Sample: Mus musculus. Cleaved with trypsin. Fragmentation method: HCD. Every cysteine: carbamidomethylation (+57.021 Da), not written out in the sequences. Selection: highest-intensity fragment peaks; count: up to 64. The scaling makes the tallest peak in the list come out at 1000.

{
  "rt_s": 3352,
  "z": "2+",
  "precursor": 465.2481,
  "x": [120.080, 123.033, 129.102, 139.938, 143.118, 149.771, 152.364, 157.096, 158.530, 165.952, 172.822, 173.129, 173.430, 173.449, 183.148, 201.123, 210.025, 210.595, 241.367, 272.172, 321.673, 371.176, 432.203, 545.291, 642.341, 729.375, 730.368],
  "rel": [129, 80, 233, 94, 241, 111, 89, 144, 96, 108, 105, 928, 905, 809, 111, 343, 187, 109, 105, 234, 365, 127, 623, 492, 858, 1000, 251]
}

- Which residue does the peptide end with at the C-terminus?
  Arginine [R].

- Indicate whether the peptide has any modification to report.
  Modifications to report: none.

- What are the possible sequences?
  SLSPICPR - 99%

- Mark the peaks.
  [(272.172, "y2 +PR"), (432.203, "y3 +C"), (545.291, "y4 +I"), (642.341, "y5 +P"), (321.673, "y5 2+"), (729.375, "y6 +S"), (201.123, "b2 +SL"), (173.129, "a2"), (371.176, "internal-PIC")]

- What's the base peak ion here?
  The signal at m/z 729.375 is annotated y6: the last 6 residues (SPICPR), charge 1+.

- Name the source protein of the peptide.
  Mitochondria-eating protein (Spata18, Q0P557), residues 506 to 513.

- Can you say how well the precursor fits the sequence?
  The calculated value is m/z 465.2473, and the resulting error is +1.7 ppm.